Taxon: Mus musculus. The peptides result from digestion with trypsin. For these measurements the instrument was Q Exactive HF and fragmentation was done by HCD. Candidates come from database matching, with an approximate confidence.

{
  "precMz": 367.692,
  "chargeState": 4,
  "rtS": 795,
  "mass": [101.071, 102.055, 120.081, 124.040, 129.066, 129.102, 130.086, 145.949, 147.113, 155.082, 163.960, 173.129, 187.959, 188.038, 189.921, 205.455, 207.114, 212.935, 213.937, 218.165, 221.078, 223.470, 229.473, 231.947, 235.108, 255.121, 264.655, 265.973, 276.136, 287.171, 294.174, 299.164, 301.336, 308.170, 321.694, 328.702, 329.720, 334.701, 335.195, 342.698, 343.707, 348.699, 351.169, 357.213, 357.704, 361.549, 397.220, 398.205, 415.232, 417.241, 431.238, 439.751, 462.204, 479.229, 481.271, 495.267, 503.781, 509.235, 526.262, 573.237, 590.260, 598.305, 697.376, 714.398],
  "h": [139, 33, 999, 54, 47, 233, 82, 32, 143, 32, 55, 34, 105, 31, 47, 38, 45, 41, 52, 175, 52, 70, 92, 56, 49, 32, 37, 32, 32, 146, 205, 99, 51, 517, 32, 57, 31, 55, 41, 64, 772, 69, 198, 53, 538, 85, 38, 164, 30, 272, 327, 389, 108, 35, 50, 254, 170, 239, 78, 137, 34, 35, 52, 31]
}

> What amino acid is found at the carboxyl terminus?
Lysine, i.e. K.

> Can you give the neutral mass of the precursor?
1466.739 Da, i.e. (m/z − 1.00728) × 4.

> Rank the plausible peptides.
TRRNSVFQQGM[Oxidation]K
Conf.: 0.99

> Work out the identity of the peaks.
ion	m/z
y1	147.113
y3	351.169
y4	479.229
b4++	264.655
b5++	308.170
b6	714.398
b6++	357.704
b7++	431.238
b8++	495.267
y1-H2O	129.102
y1-NH3	130.086
y2-H2O	276.136
y3-CH4SO	287.171
y4-CH4SO	415.232
y4-NH3	462.204
y5-NH3	590.260
b5-NH3	598.305
b5-H2O++	299.164
b6-NH3	697.376
b6-H2O++	348.699
imm Q	101.071
imm F	120.081

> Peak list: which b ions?
b4, b5, b6, b7 and b8.

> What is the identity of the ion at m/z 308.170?
That peak, m/z 308.170, is b5++: the first 5 residues (TRRNS), charge 2+.

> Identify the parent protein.
Sodium/potassium-transporting ATPase subunit alpha-1 (Atp1a1, Q8VDN2), residues 939 to 950 (shared; other genes: 2).